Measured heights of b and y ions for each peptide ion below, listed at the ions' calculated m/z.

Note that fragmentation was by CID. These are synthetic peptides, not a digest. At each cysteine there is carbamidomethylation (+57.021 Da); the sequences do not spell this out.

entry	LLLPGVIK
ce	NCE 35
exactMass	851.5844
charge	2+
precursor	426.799
n          Peak m/z   intensity  label
-------------------------------------------
1          147.113    1          y1
2          227.175    45         b2
3          257.173    1          y5^2+
4          260.197    1          y2
5          313.715    5          y6^2+
6          340.259    17         b3
7          359.265    1          y3
8          370.257    1          y7^2+
9          416.287    1          y4
10         437.312    1          b4
11         494.334    1          b5
12         513.340    45         y5
13         593.402    1          b6
14         626.424    100        y6
15         706.486    1          b7
16         739.508    4          y7

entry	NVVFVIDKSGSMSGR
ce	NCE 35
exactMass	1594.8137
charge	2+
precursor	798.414
n          Peak m/z   intensity  label
-------------------------------------------
1          232.140    1          y2
2          313.187    30         b3
3          319.172    3          y3
4          341.153    1          y7^2+
5          405.200    1          y8^2+
6          450.213    4          y4
7          458.269    1          b8^2+
8          460.255    28         b4
9          462.714    2          y9^2+
10         519.256    7          y10^2+
11         530.295    1          b10^2+
12         537.245    9          y5
13         559.324    32         b5
14         568.790    8          y11^2+
15         594.266    36         y6
16         639.332    4          b12^2+
17         642.324    53         y12^2+
18         672.408    14         b6
19         681.298    72         y7
20         691.858    63         y13^2+
21         711.358    2          b14^2+
22         741.393    9          y14^2+
23         787.435    8          b7
24         809.393    89         y8
25         915.530    3          b8
26         924.420    75         y9
27         1002.562   12         b9
28         1037.504   100        y10
29         1059.583   2          b10
30         1136.573   50         y11
31         1146.615   1          b11
32         1277.656   1          b12
33         1283.641   57         y12
34         1364.688   1          b13
35         1382.710   16         y13
36         1421.709   2          b14

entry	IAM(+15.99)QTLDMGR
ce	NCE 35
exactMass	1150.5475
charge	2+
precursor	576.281
n          Peak m/z   intensity  label
-------------------------------------------
1          175.119    1          y1
2          185.128    2          b2
3          232.140    7          y2
4          296.150    1          y5^2+
5          332.164    9          b3
6          363.181    22         y3
7          410.703    1          y7^2+
8          460.222    9          b4
9          478.208    33         y4
10         484.220    100        y8^2+
11         519.739    29         y9^2+
12         561.270    15         b5
13         591.292    31         y5
14         674.354    12         b6
15         692.340    34         y6
16         789.381    13         b7
17         820.398    42         y7
18         920.422    5          b8
19         967.434    14         y8
20         977.443    2          b9
21         1038.471   6          y9

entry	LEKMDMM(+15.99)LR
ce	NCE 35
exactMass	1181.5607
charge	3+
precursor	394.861
n          Peak m/z   intensity  label
-------------------------------------------
1          175.119    3          y1
2          186.118    1          b3^2+
3          218.123    1          y3^2+
4          243.134    15         b2
5          251.638    1          b4^2+
6          283.643    8          y4^2+
7          288.203    13         y2
8          309.152    7          b5^2+
9          371.229    5          b3
10         406.677    1          y6^2+
11         435.238    17         y3
12         448.190    2          b7^2+
13         470.724    100        y7^2+
14         502.269    2          b4
15         535.246    95         y8^2+
16         566.279    8          y4
17         617.296    6          b5
18         681.306    4          y5
19         748.337    2          b6
20         812.346    5          y6
21         895.372    1          b7

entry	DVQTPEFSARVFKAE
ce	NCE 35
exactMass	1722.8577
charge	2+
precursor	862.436
n          Peak m/z   intensity  label
-------------------------------------------
1          343.161    6          b3
2          347.193    7          y3
3          444.209    14         b4
4          454.253    1          y8^2+
5          494.261    6          y4
6          527.788    1          y9^2+
7          541.262    1          b5
8          566.275    1          b10^2+
9          592.309    1          y10^2+
10         593.329    3          y5
11         615.809    2          b11^2+
12         640.835    30         y11^2+
13         670.304    1          b6
14         689.344    7          b12^2+
15         691.359    24         y12^2+
16         749.430    8          y6
17         753.391    3          b13^2+
18         755.388    16         y13^2+
19         788.910    71         b14^2+
20         804.923    50         y14^2+
21         817.373    2          b7
22         820.468    8          y7
23         904.405    1          b8
24         907.500    17         y8
25         975.442    1          b9
26         1054.568   16         y9
27         1131.543   6          b10
28         1183.611   4          y10
29         1230.611   15         b11
30         1280.663   100        y11
31         1377.680   24         b12
32         1381.711   18         y12
33         1505.775   2          b13
34         1509.770   1          y13
35         1576.812   1          b14

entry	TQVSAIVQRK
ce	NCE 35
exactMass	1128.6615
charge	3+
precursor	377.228
n          Peak m/z   intensity  label
-------------------------------------------
1          147.113    1          y1
2          152.111    1          y2^2+
3          216.140    1          y3^2+
4          230.114    12         b2
5          265.674    1          y4^2+
6          303.214    1          y2
7          322.216    1          y5^2+
8          329.182    1          b3
9          357.735    1          y6^2+
10         401.251    8          y7^2+
11         416.214    1          b4
12         431.272    1          y3
13         450.785    100        y8^2+
14         487.251    1          b5
15         492.285    1          b9^2+
16         514.814    6          y9^2+
17         530.341    2          y4
18         600.335    1          b6
19         643.425    1          y5
20         699.404    1          b7
21         714.462    1          y6
22         801.494    1          y7
23         900.562    1          y8

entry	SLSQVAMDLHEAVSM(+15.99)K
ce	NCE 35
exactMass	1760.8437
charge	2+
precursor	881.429
n          Peak m/z   intensity  label
-------------------------------------------
1          288.155    2          b3
2          294.148    4          y2
3          381.180    24         y3
4          416.214    7          b4
5          465.739    1          y8^2+
6          480.249    14         y4
7          515.282    12         b5
8          523.253    1          y9^2+
9          551.286    18         y5
10         586.320    7          b6
11         588.773    1          y10^2+
12         606.290    2          b11^2+
13         624.292    5          y11^2+
14         641.808    4          b12^2+
15         673.826    6          y12^2+
16         680.328    18         y6
17         691.343    1          b13^2+
18         717.360    5          b7
19         734.859    1          b14^2+
20         737.855    11         y13^2+
21         781.371    56         y14^2+
22         808.376    4          b15^2+
23         817.387    36         y7
24         832.387    10         b8
25         837.913    3          y15^2+
26         930.471    31         y8
27         945.471    7          b9
28         1045.498   42         y9
29         1082.530   21         b10
30         1176.539   52         y10
31         1211.573   27         b11
32         1247.576   100        y11
33         1282.610   29         b12
34         1346.644   23         y12
35         1381.678   66         b13
36         1468.710   8          b14
37         1474.703   1          y13
38         1561.735   2          y14
39         1615.745   2          b15

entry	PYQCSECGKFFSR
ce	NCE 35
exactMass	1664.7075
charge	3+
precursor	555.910
n          Peak m/z   intensity  label
-------------------------------------------
1          175.119    3          y1
2          205.113    1          y3^2+
3          261.123    14         b2
4          262.151    5          y2
5          278.648    2          y4^2+
6          371.206    4          y6^2+
7          389.182    9          b3
8          409.219    10         y3
9          451.221    26         y7^2+
10         515.742    4          y8^2+
11         549.213    14         b4
12         555.721    1          b9^2+
13         559.258    2          y9^2+
14         629.255    2          b10^2+
15         636.245    3          b5
16         639.274    58         y10^2+
17         684.383    4          y5
18         702.789    2          b11^2+
19         703.303    100        y11^2+
20         741.404    8          y6
21         746.305    2          b12^2+
22         765.287    4          b6
23         784.835    95         y12^2+
24         901.435    5          y7
25         925.318    3          b7
26         982.339    2          b8
27         1030.477   1          y8
28         1110.434   1          b9
29         1117.510   1          y9

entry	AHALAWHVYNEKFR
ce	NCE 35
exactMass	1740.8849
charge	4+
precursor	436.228
n          Peak m/z   intensity  label
-------------------------------------------
1          150.766    1          y3^3+
2          175.119    5          y1
3          197.116    1          b4^2+
4          209.103    70         b2
5          225.645    6          y3^2+
6          263.138    6          b7^3+
7          280.140    14         b3
8          286.149    1          y6^3+
9          290.166    3          y4^2+
10         296.161    1          b8^3+
11         319.171    1          y7^3+
12         322.187    40         y2
13         325.674    3          b6^2+
14         347.188    6          y5^2+
15         364.858    71         y8^3+
16         388.530    3          b10^3+
17         393.224    9          b4
18         394.204    39         b7^2+
19         428.719    42         y6^2+
20         431.544    1          b11^3+
21         443.738    6          b8^2+
22         450.563    52         y10^3+
23         464.262    18         b5
24         474.242    1          b12^3+
25         478.253    96         y7^2+
26         488.258    39         y11^3+
27         523.265    6          b13^3+
28         525.269    7          b9^2+
29         546.783    100        y8^2+
30         579.325    11         y4
31         582.291    11         b10^2+
32         639.823    37         y9^2+
33         646.812    7          b11^2+
34         650.341    10         b6
35         675.341    99         y10^2+
36         693.368    8          y5
37         731.883    7          y11^2+
38         767.402    1          y12^2+
39         784.394    1          b13^2+
40         787.400    2          b7
41         835.931    1          y13^2+
42         856.431    9          y6
43         886.468    1          b8
44         955.500    4          y7
45         1049.532   1          b9
46         1092.558   1          y8
47         1292.617   1          b11